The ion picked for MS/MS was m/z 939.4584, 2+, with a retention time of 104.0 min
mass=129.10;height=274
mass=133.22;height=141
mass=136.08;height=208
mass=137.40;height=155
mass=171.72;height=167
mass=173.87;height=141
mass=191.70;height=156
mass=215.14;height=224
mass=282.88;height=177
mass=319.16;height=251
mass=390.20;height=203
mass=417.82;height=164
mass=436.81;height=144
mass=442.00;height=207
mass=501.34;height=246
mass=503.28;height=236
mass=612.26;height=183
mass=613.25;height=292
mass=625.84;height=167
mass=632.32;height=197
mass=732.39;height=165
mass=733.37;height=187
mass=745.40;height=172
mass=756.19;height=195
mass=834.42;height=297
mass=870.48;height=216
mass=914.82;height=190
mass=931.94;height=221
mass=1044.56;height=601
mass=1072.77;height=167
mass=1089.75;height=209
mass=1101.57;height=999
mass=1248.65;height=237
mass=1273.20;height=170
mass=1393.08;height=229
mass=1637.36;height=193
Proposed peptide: ELTDNGFGPITTEIAGDK (99%)
PTMs: none
Formula: C81H128N20O31
Precursor mass error: -1.7 ppm
Matched intensity: 50%
Backbone bonds with an ion: 9 of 17
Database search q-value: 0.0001
Protein match: Mitochondrial peptide methionine sulfoxide reductase (msraa, A0A671UEN8)
Protein positions: 180-197
Taxon: Sparus aurata
Measured neutral mass: 1876.902 Da
Order taken from the database: E1-G6, P9-I10, G16-K18
Peak annotations: y(11) = 1101.57, y(10) = 1044.56, y(8) = 834.42, b(6)-NH3 = 613.25, y(1)-H2O = 129.10, y(3) = 319.16, y(12) = 1248.65, y(5) = 503.28, a(2) = 215.14, y(4) = 390.20, y(6) = 632.32, y(7) = 733.37, b(6)-H2O = 612.26

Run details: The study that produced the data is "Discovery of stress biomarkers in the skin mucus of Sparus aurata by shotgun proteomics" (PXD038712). Biological source: Sparus aurata. Conditions of this sample: material: skin mucus; treatment: hypoxia. Cleaved with trypsin. The mass spectrometer used for acquisition was Q Exactive.